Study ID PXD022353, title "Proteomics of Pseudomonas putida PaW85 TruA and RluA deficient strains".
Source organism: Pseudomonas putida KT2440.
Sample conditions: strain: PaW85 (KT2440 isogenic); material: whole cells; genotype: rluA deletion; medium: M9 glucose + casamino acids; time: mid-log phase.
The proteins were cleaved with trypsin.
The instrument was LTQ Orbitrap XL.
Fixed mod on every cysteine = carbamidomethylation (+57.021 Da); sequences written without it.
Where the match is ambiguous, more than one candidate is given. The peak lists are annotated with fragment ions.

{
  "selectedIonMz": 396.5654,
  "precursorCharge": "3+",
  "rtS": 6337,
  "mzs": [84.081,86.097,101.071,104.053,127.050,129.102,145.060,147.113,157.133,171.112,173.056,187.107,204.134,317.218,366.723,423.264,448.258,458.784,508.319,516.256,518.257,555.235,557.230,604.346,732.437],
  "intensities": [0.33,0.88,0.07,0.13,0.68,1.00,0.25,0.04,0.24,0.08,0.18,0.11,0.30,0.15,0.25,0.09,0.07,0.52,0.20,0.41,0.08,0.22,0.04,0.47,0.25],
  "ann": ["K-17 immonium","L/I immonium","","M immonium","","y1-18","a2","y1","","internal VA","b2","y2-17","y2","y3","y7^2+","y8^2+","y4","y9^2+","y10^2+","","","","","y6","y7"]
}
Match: GDVALKGVMLGK - 0.99
Monoisotopic mass: 1186.6744 Da
Precursor error: -0.0 ppm
Backbone bonds with an ion: 9 of 11
Source protein: Flagellar secretion chaperone FliS (fliS, Q88ES8)
Location: 49-60
Species: Pseudomonas putida
Precursor neutral mass: 1186.674 Da